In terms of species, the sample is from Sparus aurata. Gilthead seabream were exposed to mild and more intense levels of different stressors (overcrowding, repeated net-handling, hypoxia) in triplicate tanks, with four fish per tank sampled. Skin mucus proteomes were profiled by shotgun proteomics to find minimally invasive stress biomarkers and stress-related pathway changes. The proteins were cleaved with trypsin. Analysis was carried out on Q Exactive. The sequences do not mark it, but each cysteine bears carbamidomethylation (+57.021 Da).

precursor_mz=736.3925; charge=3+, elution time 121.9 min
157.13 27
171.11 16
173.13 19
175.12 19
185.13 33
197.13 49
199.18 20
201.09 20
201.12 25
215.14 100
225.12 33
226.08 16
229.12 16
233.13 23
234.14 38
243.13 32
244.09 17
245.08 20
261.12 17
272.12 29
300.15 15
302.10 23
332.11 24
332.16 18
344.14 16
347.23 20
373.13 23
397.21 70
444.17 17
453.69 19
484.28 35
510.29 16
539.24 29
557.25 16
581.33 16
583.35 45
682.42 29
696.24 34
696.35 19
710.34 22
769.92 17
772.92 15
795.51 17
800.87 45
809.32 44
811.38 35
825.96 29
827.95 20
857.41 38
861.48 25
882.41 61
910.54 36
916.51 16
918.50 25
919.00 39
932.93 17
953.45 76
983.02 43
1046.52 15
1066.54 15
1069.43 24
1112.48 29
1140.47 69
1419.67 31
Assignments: y3 347.23; y4 484.28; y5 583.35; y6 682.42; y7 795.51; y8 910.54; y14++ 825.96; y15++ 861.48; y16++ 918.50; y17++ 983.02; b2 243.13; b5 557.25; b2-H2O 225.12; b5-H2O 539.24; a2 215.14; int EVD 344.14; y16++ isotope 919.00
Best match: ELENALERNEVDLVVHSLK
Match confidence: very strong, 98%
Mods: none
Intensity explained: 31%
Cleavages seen: 10 of 18
Source protein: Porphobilinogen deaminase (HMBS, A0A671UNG1)
Location: 81-99
Measured neutral mass: 2206.156 Da
Residues whose order the peaks leave open: E1-L2, L6-V11, S17-K19